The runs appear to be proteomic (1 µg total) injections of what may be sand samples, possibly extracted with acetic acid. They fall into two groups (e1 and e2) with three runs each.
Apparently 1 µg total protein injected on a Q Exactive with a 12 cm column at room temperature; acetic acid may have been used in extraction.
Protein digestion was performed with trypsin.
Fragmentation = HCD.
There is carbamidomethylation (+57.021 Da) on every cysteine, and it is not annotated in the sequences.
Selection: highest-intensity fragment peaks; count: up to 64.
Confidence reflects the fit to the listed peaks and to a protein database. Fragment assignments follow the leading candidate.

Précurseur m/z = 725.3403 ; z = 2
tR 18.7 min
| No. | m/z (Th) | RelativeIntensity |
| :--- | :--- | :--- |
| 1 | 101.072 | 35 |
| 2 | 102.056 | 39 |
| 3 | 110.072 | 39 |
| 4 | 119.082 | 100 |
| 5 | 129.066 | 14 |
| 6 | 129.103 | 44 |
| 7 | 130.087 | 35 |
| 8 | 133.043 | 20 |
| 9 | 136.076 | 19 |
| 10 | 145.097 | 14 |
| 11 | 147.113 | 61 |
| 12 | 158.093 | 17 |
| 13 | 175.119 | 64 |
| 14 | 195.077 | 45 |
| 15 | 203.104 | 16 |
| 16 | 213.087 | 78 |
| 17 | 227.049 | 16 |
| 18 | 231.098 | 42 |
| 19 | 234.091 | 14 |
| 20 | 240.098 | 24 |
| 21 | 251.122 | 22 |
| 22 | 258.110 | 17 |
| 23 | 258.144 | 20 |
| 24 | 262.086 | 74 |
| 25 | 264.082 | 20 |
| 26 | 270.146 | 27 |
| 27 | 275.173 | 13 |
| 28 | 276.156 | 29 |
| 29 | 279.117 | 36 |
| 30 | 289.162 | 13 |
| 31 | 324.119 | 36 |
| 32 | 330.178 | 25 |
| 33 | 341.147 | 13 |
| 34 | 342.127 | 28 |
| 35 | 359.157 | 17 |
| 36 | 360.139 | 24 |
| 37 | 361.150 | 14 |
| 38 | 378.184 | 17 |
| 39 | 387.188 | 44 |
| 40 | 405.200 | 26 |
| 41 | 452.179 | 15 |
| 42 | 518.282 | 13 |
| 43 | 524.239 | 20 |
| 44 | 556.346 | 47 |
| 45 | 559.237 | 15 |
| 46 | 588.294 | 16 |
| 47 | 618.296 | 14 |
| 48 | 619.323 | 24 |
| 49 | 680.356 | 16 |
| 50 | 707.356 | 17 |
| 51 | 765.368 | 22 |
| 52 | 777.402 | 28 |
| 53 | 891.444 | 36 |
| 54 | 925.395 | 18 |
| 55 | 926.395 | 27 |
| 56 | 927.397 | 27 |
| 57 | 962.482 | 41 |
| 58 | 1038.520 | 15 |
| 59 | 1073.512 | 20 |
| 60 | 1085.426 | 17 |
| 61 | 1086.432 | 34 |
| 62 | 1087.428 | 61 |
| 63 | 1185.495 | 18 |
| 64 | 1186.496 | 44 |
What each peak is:
147.113 y1
276.156 y2
405.200 y3
518.282 y4
777.402 y7
891.444 y8
962.482 y9
231.098 b2
360.139 b3
559.237 b5
129.103 y1-H2O
130.087 y1-NH3
258.144 y2-H2O
387.188 y3-H2O
1073.512 y10-NH3
213.087 b2-H2O
342.127 b3-H2O
102.056 a1
203.104 a2
341.147 internal TEQ-H2O
359.157 internal TEQ
101.072 imm(Q)
Likeliest peptide: [Acetyl]-STEQANGTTIEEK 0.99
Chemical formula: C58H96N16O27 | Explained intensity: 38% | Neutral mass: 1448.666 Da | Stretches of unproven order: S1-T2, G7-T9